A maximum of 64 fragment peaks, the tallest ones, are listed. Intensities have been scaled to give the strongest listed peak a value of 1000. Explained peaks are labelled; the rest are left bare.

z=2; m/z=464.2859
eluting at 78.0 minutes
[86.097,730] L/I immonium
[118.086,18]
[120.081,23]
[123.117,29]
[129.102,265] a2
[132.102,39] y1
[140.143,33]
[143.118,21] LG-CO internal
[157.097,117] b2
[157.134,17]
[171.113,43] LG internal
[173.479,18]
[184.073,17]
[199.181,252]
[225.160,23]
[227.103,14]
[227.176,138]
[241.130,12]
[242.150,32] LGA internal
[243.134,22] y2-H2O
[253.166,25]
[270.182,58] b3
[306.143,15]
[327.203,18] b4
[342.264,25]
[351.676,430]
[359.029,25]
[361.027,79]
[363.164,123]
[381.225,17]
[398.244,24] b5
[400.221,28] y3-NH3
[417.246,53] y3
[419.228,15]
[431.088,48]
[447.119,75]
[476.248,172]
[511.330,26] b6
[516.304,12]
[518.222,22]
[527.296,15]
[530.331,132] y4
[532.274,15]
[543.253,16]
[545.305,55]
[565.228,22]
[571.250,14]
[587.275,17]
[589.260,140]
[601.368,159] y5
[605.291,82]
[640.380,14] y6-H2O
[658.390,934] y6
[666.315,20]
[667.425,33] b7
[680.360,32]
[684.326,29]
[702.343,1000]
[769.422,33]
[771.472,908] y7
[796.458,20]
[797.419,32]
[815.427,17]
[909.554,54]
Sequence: GVLGALREL
Confidence: 0.99
Modified residues: none
Molecular formula: C41H74N12O12
Error: +2.5 ppm
Share of listed intensity explained: 53%
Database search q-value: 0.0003
Protein: Protein THEM6 (THEM6, Q8WUY1)

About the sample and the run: The origin of the sample is Homo sapiens. Experimental condition: run type: fraction series; strain: SK-N-MC expressing HLA-A*02:01; material: cells; health: Ewing sarcoma; treatment: untreated; extract: HLA class I peptides (bb7.2 immunoprecipitation); fraction: 1. The workflow contained no protease digestion step. The instrument in this experiment was Orbitrap Fusion.